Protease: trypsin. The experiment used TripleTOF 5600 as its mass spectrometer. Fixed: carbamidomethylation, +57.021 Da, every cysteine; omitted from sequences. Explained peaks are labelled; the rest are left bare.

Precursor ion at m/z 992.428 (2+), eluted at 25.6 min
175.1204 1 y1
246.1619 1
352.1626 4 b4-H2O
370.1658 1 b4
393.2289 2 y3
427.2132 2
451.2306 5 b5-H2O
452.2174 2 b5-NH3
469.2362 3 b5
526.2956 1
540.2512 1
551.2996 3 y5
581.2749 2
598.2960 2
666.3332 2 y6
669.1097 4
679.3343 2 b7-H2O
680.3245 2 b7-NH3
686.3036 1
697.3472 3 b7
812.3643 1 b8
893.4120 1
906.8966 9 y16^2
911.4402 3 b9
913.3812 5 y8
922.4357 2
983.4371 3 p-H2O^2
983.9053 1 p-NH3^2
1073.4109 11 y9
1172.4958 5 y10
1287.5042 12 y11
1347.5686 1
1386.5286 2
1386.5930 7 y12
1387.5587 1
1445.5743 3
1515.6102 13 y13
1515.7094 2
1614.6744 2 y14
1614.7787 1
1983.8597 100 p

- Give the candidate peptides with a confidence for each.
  {"GNPTVEVDVCCSDGTFAR": 0.99}